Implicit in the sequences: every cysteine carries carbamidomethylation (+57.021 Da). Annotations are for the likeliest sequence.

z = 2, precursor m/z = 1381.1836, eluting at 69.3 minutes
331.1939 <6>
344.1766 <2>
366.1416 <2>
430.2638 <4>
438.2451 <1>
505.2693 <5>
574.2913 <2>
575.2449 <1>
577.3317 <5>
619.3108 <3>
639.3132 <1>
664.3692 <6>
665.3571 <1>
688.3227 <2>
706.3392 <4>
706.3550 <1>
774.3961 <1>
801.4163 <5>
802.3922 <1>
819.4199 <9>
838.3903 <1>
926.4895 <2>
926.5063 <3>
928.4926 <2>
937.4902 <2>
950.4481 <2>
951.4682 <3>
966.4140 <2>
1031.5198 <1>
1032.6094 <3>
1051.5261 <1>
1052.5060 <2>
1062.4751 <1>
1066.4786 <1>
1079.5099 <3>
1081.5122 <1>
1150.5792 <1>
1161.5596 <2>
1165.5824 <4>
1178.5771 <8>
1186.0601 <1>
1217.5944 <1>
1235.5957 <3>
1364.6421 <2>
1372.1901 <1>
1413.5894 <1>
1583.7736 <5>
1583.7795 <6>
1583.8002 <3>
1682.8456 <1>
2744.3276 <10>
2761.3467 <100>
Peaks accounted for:
331.1939,y(3)
430.2638,y(4)
577.3317,y(5)
664.3692,y(6)
937.4902,y(8)
1052.5060,y(9)
1165.5824,y(10)
1583.7795,y(14)
1682.8456,y(15)
505.2693,b(4)
619.3108,b(5)
706.3392,b(6)
819.4199,b(7)
950.4481,b(8)
1079.5099,b(9)
1178.5771,b(10)
1235.5957,b(11)
688.3227,b(6)-H2O
801.4163,b(7)-H2O
802.3922,b(7)-NH3
1062.4751,b(9)-NH3
1161.5596,b(10)-NH3
1217.5944,b(11)-H2O
1364.6421,b(12)-H2O
1150.5792,a(10)
1372.1901,p-H2O++
2761.3467,p
Top hit: IDYINSLMEVGFDVLDCLSFVSPK
Confidence: 99%
Molecular formula: C125H193N27O39S2; Precursor error: +4.9 ppm; Explained intensity: 77%; Backbone bonds with an ion: 15 of 23; Stretches of unproven order: I1-I4, F12-V14, C17-L18, S22-K24

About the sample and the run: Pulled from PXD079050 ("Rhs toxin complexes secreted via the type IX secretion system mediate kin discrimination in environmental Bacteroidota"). The sample under study is from Chryseobacterium nematophagum. Overnight culture supernatants were filtered and proteins precipitated with TCA, then digested with trypsin by FASP. Peptides were run by nanoLC on a C18 Aurora column coupled to a timsTOF HT in DDA-PASEF mode. Sample conditions: material: culture supernatant (secreted proteins); time: overnight culture; extract: TCA precipitation. Peptides were generated by digestion with trypsin. Mass spectrometer used: timsTOF HT.